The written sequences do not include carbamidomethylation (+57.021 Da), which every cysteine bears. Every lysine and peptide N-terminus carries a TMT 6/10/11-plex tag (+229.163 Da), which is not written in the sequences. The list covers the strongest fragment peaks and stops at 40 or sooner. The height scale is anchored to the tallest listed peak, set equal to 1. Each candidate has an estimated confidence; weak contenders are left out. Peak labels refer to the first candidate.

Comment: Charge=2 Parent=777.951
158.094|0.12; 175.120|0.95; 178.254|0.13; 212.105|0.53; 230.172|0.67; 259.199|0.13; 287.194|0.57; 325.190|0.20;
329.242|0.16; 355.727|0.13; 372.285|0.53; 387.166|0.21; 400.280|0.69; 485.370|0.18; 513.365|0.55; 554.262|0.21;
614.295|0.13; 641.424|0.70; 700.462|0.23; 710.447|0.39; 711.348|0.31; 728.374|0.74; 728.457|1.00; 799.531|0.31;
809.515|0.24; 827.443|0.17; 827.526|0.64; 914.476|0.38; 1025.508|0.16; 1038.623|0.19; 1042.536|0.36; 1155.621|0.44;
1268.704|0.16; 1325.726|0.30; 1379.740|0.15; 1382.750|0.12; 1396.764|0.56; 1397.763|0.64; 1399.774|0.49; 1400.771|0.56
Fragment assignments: 158.094 y1-NH3, 175.120 y1, 212.105 PN internal, 230.172 intact tag, 259.199 a1, 287.194 b1, 325.190 PNI internal, 372.285 a2, 387.166 y3-NH3, 400.280 b2, 485.370 a3, 513.365 b3, 554.262 PNIND internal, 614.295 y5-NH3, 641.424 b4, 700.462 a5, 710.447 b5-H2O, 711.348 y6-NH3, 728.374 y6, 728.457 b5, 799.531 a6, 809.515 b6-H2O, 827.443 y7, 827.526 b6, 914.476 y8, 1025.508 y9-NH3, 1038.623 b8, 1042.536 y9, 1155.621 y10, 1268.704 y11
Candidate: GLLQSVPNINDR
Est. probability: 0.99
Runners-up: none
Modifications: only the fixed ones
Molecular formula: C64[13C]4H116N19[15N]O21
Explained intensity: 79%
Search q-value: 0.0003
Source protein: Oligopeptide/dipeptide ABC transporter, ATPase subunit (Dhaf_3018, B8FZY0)
Residues: 254-265
Taxon: Desulfitobacterium hafniense
Neutral mass: 1553.887 Da
Residues the ladder does not order: P7-N8, I9-D11

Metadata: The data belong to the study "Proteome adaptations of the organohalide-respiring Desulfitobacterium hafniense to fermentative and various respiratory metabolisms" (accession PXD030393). The sample analysed here came from Desulfitobacterium hafniense DCB-2. Experimental condition: strain: DCB-2; material: cells; extract: OFF-Gel peptide fraction; fraction: 05. Protein digestion was performed with trypsin. Acquired on Orbitrap Fusion Lumos with HCD.